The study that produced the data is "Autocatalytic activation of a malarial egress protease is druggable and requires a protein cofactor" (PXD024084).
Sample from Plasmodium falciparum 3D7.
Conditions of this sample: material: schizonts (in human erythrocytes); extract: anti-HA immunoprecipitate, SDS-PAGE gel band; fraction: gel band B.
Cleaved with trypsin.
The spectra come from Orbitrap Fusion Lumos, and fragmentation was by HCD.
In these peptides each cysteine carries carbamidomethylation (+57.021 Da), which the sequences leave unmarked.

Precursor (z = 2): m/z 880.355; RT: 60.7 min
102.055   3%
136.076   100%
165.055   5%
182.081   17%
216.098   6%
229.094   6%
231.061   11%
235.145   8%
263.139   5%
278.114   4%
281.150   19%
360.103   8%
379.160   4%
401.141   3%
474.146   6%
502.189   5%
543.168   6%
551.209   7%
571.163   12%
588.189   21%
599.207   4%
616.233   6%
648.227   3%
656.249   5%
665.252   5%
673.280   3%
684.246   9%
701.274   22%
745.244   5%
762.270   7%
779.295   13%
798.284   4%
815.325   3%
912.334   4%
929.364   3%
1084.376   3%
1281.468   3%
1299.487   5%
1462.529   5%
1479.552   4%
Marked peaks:
182.081  y(1)
281.150  y(2)
231.061  b(2)
360.103  b(3)
474.146  b(4)
588.189  b(5)
701.274  b(6)
929.364  b(8)
1479.552  b(13)
263.139  y(2)-H2O
571.163  b(5)-NH3
684.246  b(6)-NH3
798.284  b(7)-NH3
912.334  b(8)-NH3
1084.376  b(10)-NH3
1462.529  b(13)-NH3
673.280  a(6)
216.098  int TN
229.094  int NN
278.114  int NY
379.160  int TNY
401.141  int NNGD
102.055  immonium E
136.076  immonium Y
Proposed sequence: DDENNINNGDTNYVY
Estimated probability: 99%
Calculated monoisotopic mass: 1758.6969 Da
Bonds covered: 8 of 14
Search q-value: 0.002
Protein match: Serine-repeat antigen protein 6 (SERA6, Q9TY96)
Residues: 550-564
Species: Plasmodium falciparum
Neutral mass: 1758.695 Da
Cleavage: one end was not made by the enzyme
Stretches of unproven order: G9-Y13